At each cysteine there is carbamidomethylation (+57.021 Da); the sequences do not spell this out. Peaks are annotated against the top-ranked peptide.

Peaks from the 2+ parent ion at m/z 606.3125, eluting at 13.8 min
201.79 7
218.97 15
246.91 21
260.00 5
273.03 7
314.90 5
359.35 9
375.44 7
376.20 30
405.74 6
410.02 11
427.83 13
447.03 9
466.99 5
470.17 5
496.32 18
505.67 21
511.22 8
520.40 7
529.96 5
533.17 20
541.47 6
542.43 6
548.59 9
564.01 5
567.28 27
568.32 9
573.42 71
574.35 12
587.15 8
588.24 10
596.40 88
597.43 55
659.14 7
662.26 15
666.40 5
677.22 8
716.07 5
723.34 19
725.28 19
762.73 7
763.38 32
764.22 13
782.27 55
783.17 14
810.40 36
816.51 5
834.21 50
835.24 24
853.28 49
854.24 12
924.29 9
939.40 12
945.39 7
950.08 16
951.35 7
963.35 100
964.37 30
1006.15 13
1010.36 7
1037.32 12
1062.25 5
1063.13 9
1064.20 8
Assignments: y4+ = 496.32, y5+ +A = 567.28, y6+ +V = 666.40, y7+ +G = 723.34, y8+ +S = 810.40, y8++ = 405.74, y9+ +E = 939.40, y9++ = 470.17, y10+ +A = 1010.36, y10++ = 505.67, b3+ +SNA = 273.03, b9+ = 853.28, b10+ +A = 924.29, b11+ +I = 1037.32, y5+ M+1 = 568.32, b9+ M+1 = 854.24
Peptide matches:
- SNAESGVAHAIR (high, 99%)
Mods: none | Bonds covered: 10 of 11 | Organism: Trichococcus patagoniensis | Measured neutral mass: 1210.610 Da

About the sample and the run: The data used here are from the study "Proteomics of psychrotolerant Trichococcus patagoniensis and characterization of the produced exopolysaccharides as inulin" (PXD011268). Sample organism: Trichococcus patagoniensis. Sample conditions: strain: DSM 18806T; material: cells; treatment: growth at 30 °C; extract: French press lysate, in-gel tryptic digest; fraction: gel slice d. The proteins underwent trypsin digestion. The fragmentation method was CID, and the measurements were made on LTQ Orbitrap. Fragment masses are of low resolution, good to about 0.5 m/z.